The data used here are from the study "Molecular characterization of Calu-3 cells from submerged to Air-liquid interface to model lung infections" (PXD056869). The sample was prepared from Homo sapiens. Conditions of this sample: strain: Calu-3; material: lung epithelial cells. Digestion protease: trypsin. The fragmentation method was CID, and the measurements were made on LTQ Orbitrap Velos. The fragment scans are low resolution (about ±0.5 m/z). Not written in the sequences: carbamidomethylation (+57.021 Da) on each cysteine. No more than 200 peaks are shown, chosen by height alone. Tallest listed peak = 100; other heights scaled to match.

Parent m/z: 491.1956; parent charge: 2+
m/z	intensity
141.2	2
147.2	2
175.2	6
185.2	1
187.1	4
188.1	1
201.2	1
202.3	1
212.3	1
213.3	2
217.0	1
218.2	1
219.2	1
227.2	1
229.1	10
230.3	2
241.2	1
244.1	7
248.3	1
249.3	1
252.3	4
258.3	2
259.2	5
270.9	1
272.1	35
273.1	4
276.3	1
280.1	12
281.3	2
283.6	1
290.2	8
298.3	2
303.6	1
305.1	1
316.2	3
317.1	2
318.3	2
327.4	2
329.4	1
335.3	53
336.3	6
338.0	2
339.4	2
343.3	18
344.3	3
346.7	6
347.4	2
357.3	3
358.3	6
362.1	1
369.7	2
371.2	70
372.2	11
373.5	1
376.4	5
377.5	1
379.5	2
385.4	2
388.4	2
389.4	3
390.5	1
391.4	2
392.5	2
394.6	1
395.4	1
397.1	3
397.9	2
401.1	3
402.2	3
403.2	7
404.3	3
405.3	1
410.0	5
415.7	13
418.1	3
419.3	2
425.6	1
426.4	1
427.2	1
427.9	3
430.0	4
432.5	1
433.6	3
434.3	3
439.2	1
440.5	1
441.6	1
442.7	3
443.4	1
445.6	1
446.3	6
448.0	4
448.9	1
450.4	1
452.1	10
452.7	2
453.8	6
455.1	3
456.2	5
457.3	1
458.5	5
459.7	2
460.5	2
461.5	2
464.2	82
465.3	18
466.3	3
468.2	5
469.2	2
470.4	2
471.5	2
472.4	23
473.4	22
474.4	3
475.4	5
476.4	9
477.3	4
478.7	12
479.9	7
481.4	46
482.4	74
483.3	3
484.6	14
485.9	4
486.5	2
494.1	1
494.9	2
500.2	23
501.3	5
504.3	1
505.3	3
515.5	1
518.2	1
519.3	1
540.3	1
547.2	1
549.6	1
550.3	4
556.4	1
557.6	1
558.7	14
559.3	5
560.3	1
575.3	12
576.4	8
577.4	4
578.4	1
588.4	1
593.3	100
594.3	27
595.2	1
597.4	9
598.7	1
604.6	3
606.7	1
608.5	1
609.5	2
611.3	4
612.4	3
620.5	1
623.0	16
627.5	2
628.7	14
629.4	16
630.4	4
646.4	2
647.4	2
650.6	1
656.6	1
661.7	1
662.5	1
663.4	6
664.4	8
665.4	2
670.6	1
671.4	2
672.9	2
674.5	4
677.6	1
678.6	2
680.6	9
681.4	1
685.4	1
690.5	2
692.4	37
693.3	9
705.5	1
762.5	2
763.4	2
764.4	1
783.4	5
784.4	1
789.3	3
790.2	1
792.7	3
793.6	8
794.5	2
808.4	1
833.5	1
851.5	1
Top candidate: ECVEECR
Assignment confidence: almost certain
Close rivals: nothing close
Modified residues: only the fixed ones; Elemental formula: C36H60N12O16S2; Calculated mass: 980.3692 Da; Share of listed intensity explained: 48%; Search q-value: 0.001; From protein: Receptor tyrosine-protein kinase erbB-2 (ERBB2, P04626); Protein positions: 539-545; Species: Homo sapiens; Measured neutral mass: 980.377 Da; Order taken from the database: E1-C2
Peak identities:
* 175.2 = y1
* 272.1 = b2-H2O
* 290.2 = b2
* 335.3 = y2
* 371.2 = b3-H2O
* 372.2 = b3-H2O iso1
* 464.2 = y3
* 465.3 = y3 iso1
* 482.4 = precursor-H2O^2
* 500.2 = b4-H2O
* 501.3 = b4-H2O iso1
* 575.3 = y4-H2O
* 593.3 = y4
* 594.3 = y4 iso1
* 629.4 = b5-H2O
* 630.4 = b5-H2O iso1
* 647.4 = b5
* 692.4 = y5
* 693.3 = y5 iso1
* 789.3 = b6-H2O
* 790.2 = b6-H2O iso1